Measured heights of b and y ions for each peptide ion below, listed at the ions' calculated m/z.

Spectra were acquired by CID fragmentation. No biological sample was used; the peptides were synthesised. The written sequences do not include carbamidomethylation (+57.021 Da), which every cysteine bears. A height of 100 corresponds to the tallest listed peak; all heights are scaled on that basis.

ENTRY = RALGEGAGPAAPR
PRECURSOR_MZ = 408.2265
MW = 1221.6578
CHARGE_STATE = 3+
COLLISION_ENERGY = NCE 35
mz	relative abundance	ion
256.153	100	y(5) 2+
284.664	65	y(6) 2+
356.690	54	b(8) 2+
511.299	43	y(5)
712.374	34	b(8)
655.352	28	b(7)
328.180	24	b(7) 2+
568.320	14	y(6)
343.209	12	y(3)
498.267	11	y(11) 2+
440.735	9	b(10) 2+
414.246	7	y(4)
476.254	7	b(11) 2+
584.315	7	b(6)
272.172	6	y(2)
348.693	6	y(8) 2+
527.294	4	b(5)
320.182	3	y(7) 2+
441.725	1	y(10) 2+
341.230	1	b(3)
264.150	1	b(5) 2+
292.661	1	b(6) 2+
524.780	1	b(12) 2+
533.786	1	y(12) 2+
696.379	1	y(8)
175.119	1	y(1)
639.357	1	y(7)
171.118	1	b(3) 2+
413.214	1	y(9) 2+
228.146	1	b(2)
207.627	1	y(4) 2+
880.464	1	b(10)
136.589	1	y(2) 2+
951.501	1	b(11)
172.108	1	y(3) 2+
405.217	1	b(9) 2+

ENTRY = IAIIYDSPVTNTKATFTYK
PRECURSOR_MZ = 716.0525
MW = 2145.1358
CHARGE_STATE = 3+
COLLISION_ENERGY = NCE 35
mz	relative abundance	ion
868.430	100	y(15) 2+
868.467	100	b(16) 2+
924.973	61	y(16) 2+
981.515	32	y(17) 2+
786.899	29	y(14) 2+
729.385	13	y(13) 2+
298.213	10	b(3)
1017.033	6	y(18) 2+
411.224	6	y(3)
411.297	6	b(4)
574.360	5	b(5)
685.869	4	y(12) 2+
730.377	4	y(6)
689.387	3	b(6)
972.540	1	b(9)
587.809	1	y(10) 2+
776.419	1	b(7)
537.285	1	y(9) 2+
1073.563	1	y(9)
1073.588	1	b(10)
637.343	1	y(11) 2+
558.292	1	y(4)
1187.631	1	b(11)
659.340	1	y(5)
744.409	1	b(14) 2+
429.740	1	y(7) 2+
1174.610	1	y(10)
959.520	1	y(8)
918.991	1	b(17) 2+
708.890	1	b(13) 2+
858.472	1	y(7)
873.472	1	b(8)
1288.678	1	b(12)
1273.679	1	y(11)
330.174	1	y(5) 2+
794.933	1	b(15) 2+

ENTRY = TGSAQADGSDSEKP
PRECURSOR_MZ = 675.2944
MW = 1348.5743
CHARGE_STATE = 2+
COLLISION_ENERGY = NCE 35
mz	relative abundance	ion
834.348	100	y(8)
905.385	87	y(9)
1106.423	86	b(12)
719.321	48	y(7)
1234.518	38	b(13)
631.268	35	b(7)
890.349	31	b(10)
1033.443	30	y(10)
516.241	28	b(6)
445.204	25	b(5)
460.240	24	y(4)
596.260	15	y(12) 2+
617.763	13	b(13) 2+
662.299	12	y(6)
575.267	12	y(5)
244.166	11	y(2)
552.744	9	y(11) 2+
1104.480	9	y(11)
517.225	8	y(10) 2+
624.771	8	y(13) 2+
317.146	8	b(4)
977.381	6	b(11)
775.322	6	b(9)
688.290	5	b(8)
373.208	4	y(3)
246.108	3	b(3)
1191.512	3	y(12)
453.196	1	y(9) 2+
1248.534	1	y(13)
360.164	1	y(7) 2+

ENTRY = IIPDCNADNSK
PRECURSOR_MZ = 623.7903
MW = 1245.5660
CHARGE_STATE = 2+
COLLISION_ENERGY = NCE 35
mz	relative abundance	ion
510.706	100	y(9) 2+
1020.405	16	y(9)
227.175	3	b(2)
808.325	1	y(7)
567.248	1	y(10) 2+
348.188	1	y(3)
923.352	1	y(8)
463.215	1	y(4)
899.393	1	b(8)
534.252	1	y(5)
1013.436	1	b(9)
648.295	1	y(6)
234.145	1	y(2)
713.329	1	b(6)
784.366	1	b(7)
439.255	1	b(4)
599.286	1	b(5)
1100.468	1	b(10)
324.228	1	b(3)
1133.489	1	y(10)

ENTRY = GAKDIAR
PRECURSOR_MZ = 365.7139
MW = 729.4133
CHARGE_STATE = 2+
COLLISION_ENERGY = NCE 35
mz	relative abundance	ion
359.240	100	y(3)
474.267	66	y(4)
301.685	50	y(5) 2+
129.066	24	b(2)
602.362	12	y(5)
337.203	10	y(6) 2+
175.119	8	y(1)
372.188	7	b(4)
246.156	6	y(2)
556.309	5	b(6)
485.272	5	b(5)
257.161	3	b(3)
237.637	1	y(4) 2+
243.140	1	b(5) 2+
278.658	1	b(6) 2+
186.598	1	b(4) 2+
673.399	1	y(6)

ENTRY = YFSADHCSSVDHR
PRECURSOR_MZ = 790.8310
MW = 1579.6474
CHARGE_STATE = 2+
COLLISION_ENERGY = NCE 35
mz	relative abundance	ion
1269.484	100	b(11)
312.178	65	y(2)
1270.523	52	y(11)
997.427	30	y(8)
860.368	17	y(7)
635.765	17	y(11) 2+
700.337	12	y(6)
584.235	10	b(5)
721.294	9	b(6)
499.217	8	y(8) 2+
881.325	7	b(7)
709.299	7	y(12) 2+
1112.454	7	y(9)
1406.543	5	b(12)
1154.457	5	b(10)
556.731	5	y(9) 2+
427.205	4	y(3)
613.305	4	y(5)
592.249	4	y(10) 2+
311.139	4	b(2)
968.357	3	b(8)
398.171	2	b(3)
1183.491	2	y(10)
526.273	2	y(4)
1055.389	2	b(9)
469.208	1	b(4)
441.166	1	b(7) 2+
1417.591	1	y(12)
577.732	1	b(10) 2+
430.688	1	y(7) 2+
350.672	1	y(6) 2+
635.246	1	b(11) 2+
528.198	1	b(9) 2+
361.151	1	b(6) 2+

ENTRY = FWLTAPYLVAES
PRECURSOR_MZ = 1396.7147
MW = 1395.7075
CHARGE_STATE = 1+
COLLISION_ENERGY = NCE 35
mz	relative abundance	ion
778.398	100	y(7)
1291.672	86	b(11)
1091.592	64	b(9)
1162.630	32	b(10)
1063.567	21	y(10)
992.524	20	b(8)
849.435	18	y(8)
950.483	11	y(9)
879.440	6	b(7)
619.324	5	b(5)
716.377	4	b(6)
518.282	2	y(5)
1249.646	1	y(11)
447.239	1	b(3)
548.287	1	b(4)
405.198	1	y(4)
681.345	1	y(6)

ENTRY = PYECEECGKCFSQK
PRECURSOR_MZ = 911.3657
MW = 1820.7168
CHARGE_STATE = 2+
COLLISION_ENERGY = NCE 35
mz	relative abundance	ion
1014.450	100	y(8)
781.308	100	y(12) 2+
669.302	96	y(5)
862.839	89	y(13) 2+
854.419	80	y(7)
1143.492	74	y(9)
1153.429	68	b(9)
1432.565	59	y(11)
716.786	55	y(11) 2+
808.282	53	b(6)
1460.528	43	b(11)
838.313	38	b(13) 2+
1272.535	38	y(10)
390.166	37	b(3)
968.312	36	b(7)
679.239	33	b(5)
362.203	30	y(3)
509.272	27	y(4)
1547.560	26	b(12)
550.197	23	b(4)
797.397	20	y(6)
1561.608	19	y(12)
1313.459	16	b(10)
1025.334	15	b(8)
1675.619	9	b(13)
774.284	7	b(12) 2+
261.123	7	b(2)
730.768	5	b(11) 2+
657.233	4	b(10) 2+
572.250	3	y(9) 2+
1724.671	2	y(13)
275.171	2	y(2)
507.728	2	y(8) 2+
577.218	1	b(9) 2+

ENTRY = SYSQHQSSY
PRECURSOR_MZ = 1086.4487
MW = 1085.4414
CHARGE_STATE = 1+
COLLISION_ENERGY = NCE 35
mz	relative abundance	ion
731.311	100	b(6)
818.343	50	b(7)
603.252	44	b(5)
905.375	44	b(8)
621.263	33	y(5)
836.353	25	y(7)
749.321	5	y(6)
466.193	3	b(4)
484.204	2	y(4)
999.417	2	y(8)
338.135	1	b(3)
356.145	1	y(3)

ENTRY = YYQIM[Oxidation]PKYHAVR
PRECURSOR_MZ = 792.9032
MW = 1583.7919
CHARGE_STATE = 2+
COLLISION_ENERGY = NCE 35
mz	relative abundance	ion
870.494	100	y(7)
1017.530	28	y(8)
715.312	26	b(5)
645.347	22	y(5)
620.795	22	b(9) 2+
455.193	20	b(3)
568.277	17	b(4)
565.811	17	y(9) 2+
482.283	16	y(4)
327.134	16	b(2)
711.372	16	y(11) 2+
509.269	15	y(8) 2+
1130.614	14	y(9)
773.442	14	y(6)
345.224	9	y(3)
629.840	8	y(10) 2+
552.265	7	b(8) 2+
656.313	7	b(10) 2+
1258.672	7	y(10)
1103.523	6	b(8)
1410.688	6	b(11)
1240.582	4	b(9)
435.751	3	y(7) 2+
387.224	3	y(6) 2+
274.187	2	y(2)
940.460	2	b(7)
1311.619	1	b(10)

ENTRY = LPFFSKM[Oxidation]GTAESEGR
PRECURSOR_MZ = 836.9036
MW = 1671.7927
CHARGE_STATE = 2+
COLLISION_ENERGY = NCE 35
mz	relative abundance	ion
780.362	100	y(14) 2+
806.364	93	y(8)
731.835	70	y(13) 2+
953.399	59	y(9)
658.301	48	y(12) 2+
1168.526	47	y(11)
720.408	40	b(6)
1315.595	30	y(12)
448.215	28	y(4)
1081.494	26	y(10)
721.337	21	b(13) 2+
648.295	19	y(6)
749.342	17	y(7)
1225.592	17	b(11)
477.203	15	y(9) 2+
577.258	15	y(5)
1462.663	14	y(13)
592.313	13	b(5)
1441.667	12	b(13)
505.281	12	b(4)
584.767	9	y(11) 2+
358.213	9	b(3)
867.443	6	b(7)
1025.512	6	b(9)
1096.550	6	b(10)
541.251	5	y(10) 2+
361.183	4	y(3)
1498.688	3	b(14)
924.465	3	b(8)
1312.624	2	b(12)
656.816	2	b(12) 2+
613.300	1	b(11) 2+
1559.716	1	y(14)
375.175	1	y(7) 2+
513.260	1	b(9) 2+
232.140	1	y(2)
434.225	1	b(7) 2+

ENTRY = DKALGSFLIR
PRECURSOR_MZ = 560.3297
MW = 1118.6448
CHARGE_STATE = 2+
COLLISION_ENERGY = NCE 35
mz	relative abundance	ion
692.409	100	y(6)
876.530	93	y(8)
805.493	75	y(7)
502.816	47	y(9) 2+
428.250	28	b(4)
244.129	16	b(2)
315.166	16	b(3)
635.388	13	y(5)
548.355	6	y(4)
945.540	6	b(9)
485.272	5	b(5)
401.287	4	y(3)
288.203	3	y(2)
175.119	3	y(1)
832.456	3	b(8)
719.372	2	b(7)
572.304	2	b(6)
416.732	1	b(8) 2+
346.708	1	y(6) 2+
473.274	1	b(9) 2+
243.140	1	b(5) 2+
318.197	1	y(5) 2+
1004.625	1	y(9)